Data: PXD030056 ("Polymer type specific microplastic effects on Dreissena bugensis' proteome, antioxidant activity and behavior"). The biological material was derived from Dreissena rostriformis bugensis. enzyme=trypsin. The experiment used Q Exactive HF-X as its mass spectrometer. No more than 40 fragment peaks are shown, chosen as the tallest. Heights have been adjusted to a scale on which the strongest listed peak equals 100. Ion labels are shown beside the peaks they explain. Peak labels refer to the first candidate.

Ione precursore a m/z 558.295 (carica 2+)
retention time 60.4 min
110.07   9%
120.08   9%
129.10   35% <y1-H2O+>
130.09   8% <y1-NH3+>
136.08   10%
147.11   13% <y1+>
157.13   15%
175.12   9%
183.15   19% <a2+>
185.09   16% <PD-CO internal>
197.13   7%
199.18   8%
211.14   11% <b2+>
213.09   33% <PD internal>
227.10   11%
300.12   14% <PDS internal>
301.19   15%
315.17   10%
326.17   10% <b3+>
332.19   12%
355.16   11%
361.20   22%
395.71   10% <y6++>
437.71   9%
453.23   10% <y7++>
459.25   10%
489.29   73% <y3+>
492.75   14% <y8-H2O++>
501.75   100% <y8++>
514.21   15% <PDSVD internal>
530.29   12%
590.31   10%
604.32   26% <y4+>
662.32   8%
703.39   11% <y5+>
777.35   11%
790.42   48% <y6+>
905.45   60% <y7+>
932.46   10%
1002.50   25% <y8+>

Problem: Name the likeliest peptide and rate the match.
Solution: LPDSVDWRK (99%)

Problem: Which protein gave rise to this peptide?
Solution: Cathepsin L (DPMN_181180, A0A9D4DFR1, Dreissena polymorpha), residues 115 to 123.